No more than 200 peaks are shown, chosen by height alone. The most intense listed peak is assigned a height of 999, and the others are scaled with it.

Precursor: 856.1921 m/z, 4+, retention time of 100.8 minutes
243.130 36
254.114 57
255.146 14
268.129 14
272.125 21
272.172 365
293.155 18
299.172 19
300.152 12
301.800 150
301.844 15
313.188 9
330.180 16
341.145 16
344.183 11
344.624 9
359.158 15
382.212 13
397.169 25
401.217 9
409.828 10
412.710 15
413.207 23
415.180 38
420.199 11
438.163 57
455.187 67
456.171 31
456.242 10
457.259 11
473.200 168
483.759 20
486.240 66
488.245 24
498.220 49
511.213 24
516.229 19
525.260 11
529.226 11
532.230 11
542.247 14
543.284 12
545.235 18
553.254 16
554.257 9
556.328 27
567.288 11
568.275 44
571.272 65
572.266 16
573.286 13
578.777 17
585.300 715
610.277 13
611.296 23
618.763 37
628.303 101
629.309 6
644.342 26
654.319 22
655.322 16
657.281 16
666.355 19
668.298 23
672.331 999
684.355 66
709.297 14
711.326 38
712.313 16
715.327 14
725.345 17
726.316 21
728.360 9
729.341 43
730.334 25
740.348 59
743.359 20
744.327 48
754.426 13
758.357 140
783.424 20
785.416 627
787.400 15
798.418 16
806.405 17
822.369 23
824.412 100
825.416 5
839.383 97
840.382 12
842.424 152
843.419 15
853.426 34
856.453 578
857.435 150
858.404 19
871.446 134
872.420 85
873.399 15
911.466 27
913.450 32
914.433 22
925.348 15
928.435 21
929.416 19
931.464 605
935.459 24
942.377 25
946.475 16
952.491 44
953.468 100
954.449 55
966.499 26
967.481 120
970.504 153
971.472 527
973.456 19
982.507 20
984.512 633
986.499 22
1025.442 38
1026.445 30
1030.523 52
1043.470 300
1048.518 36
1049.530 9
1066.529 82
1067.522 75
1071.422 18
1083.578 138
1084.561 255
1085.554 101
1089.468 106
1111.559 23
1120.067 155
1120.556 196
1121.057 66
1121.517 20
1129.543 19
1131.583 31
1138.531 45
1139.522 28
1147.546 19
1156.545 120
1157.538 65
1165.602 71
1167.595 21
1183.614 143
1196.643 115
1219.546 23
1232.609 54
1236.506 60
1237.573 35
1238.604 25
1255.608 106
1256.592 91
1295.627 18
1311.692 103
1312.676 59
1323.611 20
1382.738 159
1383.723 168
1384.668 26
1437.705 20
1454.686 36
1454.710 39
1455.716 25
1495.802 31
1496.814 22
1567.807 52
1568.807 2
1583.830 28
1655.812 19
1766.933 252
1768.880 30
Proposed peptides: {"VNPTSETIELVPSSSNPSSIADLVQAISPSEPR": "99%"}
Elemental formula: C146H241N39O55; Precursor mass error: +3.9 ppm; Intensity explained: 53%; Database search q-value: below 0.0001; Protein match: Twinfilin (SMACR_05307, A0A8S8ZSN1); Observed mass: 3420.739 Da
Annotation: 672.331: y6+ | 585.300: y5+ | 984.512: y9+ | 785.416: y7+ | 971.472: b9+ | 272.172: y2+ | 1084.561: b10+ | 1766.933: y17+ | 473.200: internal PSSSN | 1382.738: y13+ | 1120.067: y22++ | 842.424: b8+ | 1183.614: b11+ | 1083.578: y10+ | 967.481: y9-NH3+ | 1311.692: y12+ | 628.303: b6+ | 1085.554: b10+ isotope | 824.412: b8-H2O+ | 953.468: b9-H2O+ | 1066.529: b10-H2O+ | 1165.602: b11-H2O+ | 571.272: internal PSSIAD | 254.114: internal PSS-H2O | 954.449: b9-NH3+ | 568.275: y5-NH3+ | 729.341: b7+ | 711.326: b7-H2O+ | 415.180: internal PTSE | 1495.802: y14+ | 966.499: y9-H2O+ | 488.245: y4+ | 1111.559: y22-NH3++ | 1496.814: y14+ isotope | 654.319: y6-H2O+ | 272.125: internal PSS | 1437.705: b14-NH3+ | 483.759: y9-H2O++ | 783.424: y15-NH3++ | 1655.812: b16+ | 299.172: internal VQA | 516.229: internal PTSET | 293.155: y5++ | 712.313: b7-NH3+ | 655.322: y6-H2O+ isotope | 359.158: internal PSSS | 255.146: y2-NH3+ | 610.277: b6-H2O+ | 567.288: y5-H2O+ | 344.183: internal ETI | 401.217: y3+ | 313.188: internal QAI | 629.309: b6+ isotope | 825.416: b8-H2O+ isotope

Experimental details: The sample was prepared from Sordaria macrospora. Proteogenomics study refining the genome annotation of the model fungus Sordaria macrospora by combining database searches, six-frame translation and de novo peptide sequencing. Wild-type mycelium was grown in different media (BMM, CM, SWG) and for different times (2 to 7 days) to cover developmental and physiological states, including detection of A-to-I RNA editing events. Sample details: strain: R19027 (wild type); genotype: wild type; genome: PRJNA391581; material: mycelium; time: 7 days; medium: BMM liquid medium; method: trypsin digestion, pH 8. The digest was prepared with trypsin.